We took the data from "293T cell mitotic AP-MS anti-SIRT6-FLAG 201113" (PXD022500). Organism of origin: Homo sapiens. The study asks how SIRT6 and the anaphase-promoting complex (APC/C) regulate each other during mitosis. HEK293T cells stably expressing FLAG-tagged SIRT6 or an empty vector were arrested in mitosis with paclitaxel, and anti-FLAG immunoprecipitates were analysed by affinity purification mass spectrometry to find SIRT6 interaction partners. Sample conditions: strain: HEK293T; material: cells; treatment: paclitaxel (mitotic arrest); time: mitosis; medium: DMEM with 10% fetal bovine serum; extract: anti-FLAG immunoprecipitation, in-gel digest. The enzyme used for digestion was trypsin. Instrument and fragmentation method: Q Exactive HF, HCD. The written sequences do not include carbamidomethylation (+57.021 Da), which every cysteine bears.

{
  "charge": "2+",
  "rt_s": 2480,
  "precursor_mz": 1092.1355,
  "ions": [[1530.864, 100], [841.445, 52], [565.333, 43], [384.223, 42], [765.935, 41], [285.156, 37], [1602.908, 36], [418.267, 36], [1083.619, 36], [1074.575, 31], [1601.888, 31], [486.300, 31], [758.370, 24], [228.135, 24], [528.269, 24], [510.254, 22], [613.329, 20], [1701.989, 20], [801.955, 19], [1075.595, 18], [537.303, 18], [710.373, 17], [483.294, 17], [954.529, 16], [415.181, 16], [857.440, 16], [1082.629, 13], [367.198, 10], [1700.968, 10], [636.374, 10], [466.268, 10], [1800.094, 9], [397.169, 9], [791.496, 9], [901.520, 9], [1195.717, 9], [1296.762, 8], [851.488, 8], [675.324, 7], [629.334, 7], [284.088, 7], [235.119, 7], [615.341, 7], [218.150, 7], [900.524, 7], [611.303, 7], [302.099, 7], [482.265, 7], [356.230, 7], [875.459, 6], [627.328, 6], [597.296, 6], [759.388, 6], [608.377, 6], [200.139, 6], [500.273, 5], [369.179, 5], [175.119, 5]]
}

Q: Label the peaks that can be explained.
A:
175.119  y1
200.139  a2
228.135  b2
235.119  int(PH)
285.156  b3
356.230  a4
367.198  b4-NH3
384.223  b4
466.268  b5-NH3
483.294  b5
486.300  y4
565.333  b6-NH3
615.341  y5
636.374  b7-NH3
765.935  y13^2+
841.445  y7
900.524  y16^2+
954.529  y8
1082.629  y9
1083.619  parent-NH3^2+
1195.717  y10
1296.762  y11
1530.864  y13
1601.888  y14
1700.968  y15

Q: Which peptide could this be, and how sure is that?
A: NLGVVVAPHTLKLPEEPITR
Probability: 0.99

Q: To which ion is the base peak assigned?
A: m/z: 1530.864 | Ion: y13 | Description: the last 13 residues (PHTLKLPEEPITR), charge 1+

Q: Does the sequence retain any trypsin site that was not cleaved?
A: Number missed: 1, directly after K12.

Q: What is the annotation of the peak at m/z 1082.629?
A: The peak at m/z 1082.629 is y9: the last 9 residues (KLPEEPITR), charge 1+.